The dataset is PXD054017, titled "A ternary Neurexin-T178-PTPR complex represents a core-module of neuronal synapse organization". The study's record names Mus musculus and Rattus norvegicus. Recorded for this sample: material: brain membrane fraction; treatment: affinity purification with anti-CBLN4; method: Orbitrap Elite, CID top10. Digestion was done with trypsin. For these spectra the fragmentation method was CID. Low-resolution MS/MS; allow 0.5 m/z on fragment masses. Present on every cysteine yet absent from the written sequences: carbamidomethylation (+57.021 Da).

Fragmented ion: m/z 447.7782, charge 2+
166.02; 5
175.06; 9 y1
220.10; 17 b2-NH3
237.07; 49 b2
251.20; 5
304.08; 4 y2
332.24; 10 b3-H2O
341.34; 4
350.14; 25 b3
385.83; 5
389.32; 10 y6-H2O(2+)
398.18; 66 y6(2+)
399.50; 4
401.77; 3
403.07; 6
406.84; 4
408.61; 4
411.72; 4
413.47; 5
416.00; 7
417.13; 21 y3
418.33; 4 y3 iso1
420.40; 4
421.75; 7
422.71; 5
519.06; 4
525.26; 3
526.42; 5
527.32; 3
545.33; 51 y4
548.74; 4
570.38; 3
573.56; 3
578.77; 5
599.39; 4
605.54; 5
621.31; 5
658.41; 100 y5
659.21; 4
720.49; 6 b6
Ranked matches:
#1 VHLKLER 95%
PTMs: none
Mass error: -3.2 ppm
Cleavages seen: 6 of 6
Observed mass: 893.542 Da
Residues whose order the peaks leave open: none